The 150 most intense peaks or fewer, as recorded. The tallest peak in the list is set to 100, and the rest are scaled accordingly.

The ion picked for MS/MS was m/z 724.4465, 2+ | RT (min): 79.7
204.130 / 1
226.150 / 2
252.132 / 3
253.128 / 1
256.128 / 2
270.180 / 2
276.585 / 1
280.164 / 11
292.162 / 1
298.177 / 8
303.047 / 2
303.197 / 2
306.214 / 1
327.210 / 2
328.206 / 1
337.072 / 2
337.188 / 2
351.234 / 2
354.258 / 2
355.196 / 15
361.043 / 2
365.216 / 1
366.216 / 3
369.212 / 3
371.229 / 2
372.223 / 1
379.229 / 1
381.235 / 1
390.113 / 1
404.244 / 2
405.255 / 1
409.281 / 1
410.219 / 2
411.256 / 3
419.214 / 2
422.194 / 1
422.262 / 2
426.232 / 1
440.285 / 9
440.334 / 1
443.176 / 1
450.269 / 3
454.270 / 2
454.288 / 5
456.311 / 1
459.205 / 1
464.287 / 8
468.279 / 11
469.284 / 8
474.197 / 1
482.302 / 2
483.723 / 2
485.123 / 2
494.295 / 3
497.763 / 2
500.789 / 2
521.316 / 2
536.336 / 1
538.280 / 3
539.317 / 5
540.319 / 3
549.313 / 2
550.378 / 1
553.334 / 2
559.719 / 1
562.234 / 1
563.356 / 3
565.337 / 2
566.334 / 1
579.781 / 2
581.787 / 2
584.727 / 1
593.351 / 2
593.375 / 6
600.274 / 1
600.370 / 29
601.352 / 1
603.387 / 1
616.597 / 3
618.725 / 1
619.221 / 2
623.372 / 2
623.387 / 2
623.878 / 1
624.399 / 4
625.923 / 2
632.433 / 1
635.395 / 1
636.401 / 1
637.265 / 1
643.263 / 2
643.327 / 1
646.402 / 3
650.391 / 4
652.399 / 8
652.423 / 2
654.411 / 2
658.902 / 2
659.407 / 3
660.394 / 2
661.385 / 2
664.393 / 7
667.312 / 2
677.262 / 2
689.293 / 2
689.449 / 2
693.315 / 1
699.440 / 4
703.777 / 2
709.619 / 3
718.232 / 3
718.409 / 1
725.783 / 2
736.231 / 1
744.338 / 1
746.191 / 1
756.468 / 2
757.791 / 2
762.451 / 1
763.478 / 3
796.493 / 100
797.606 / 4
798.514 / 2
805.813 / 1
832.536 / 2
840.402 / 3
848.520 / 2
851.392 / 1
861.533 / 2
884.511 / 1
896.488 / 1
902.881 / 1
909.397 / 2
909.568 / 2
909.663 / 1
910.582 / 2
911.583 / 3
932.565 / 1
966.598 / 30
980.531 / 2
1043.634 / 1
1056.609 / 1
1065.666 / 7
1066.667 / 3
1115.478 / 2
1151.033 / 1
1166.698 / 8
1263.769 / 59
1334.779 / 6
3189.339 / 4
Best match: IAPTVGIPVPVTVGK
Match probability: 99%
Could also be: none close
Modified residues: none | Formula: C68H118N16O18 | Calculated mass: 1446.8810 Da | Protein match: ATP-dependent permease MDL1, mitochondrial (mdl1, Q9Y7M7) | Protein's organism: Schizosaccharomyces pombe | Residues whose order the peaks leave open: P10-V11, G14-K15
Fragment matches: y2 204.130, int(VGI) 270.180, int(PTV-18) 280.164, int(PTV) 298.177, y3 303.197, int(PTVG) 355.196, b4-18 365.216, int(APTV) 369.212, int(TVGI) 371.229, y4 404.244, b5-18 464.287, int(PTVGI) 468.279, b5 482.302, int(PVPVT) 494.295, b6-18 521.316, b6 539.317, b6 iso1 540.319, y6 600.370, y13-18^2+ 623.387, b7 652.399, y14-18^2+ 658.902, y14-18^2+ iso1 659.407, y7 699.440, y8 796.493, b9 848.520, y9 909.568, y10 966.598, y11 1065.666, y11 iso1 1066.667, y12 1166.698, y13 1263.769, y14 1334.779

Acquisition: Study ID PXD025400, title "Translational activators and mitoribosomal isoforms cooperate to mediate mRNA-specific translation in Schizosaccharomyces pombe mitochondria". The sample material stems from Schizosaccharomyces pombe 927. Sample details: material: mitochondria; extract: anti-cMyc immunoprecipitate. Protein cleavage by trypsin. The data come from timsTOF Pro.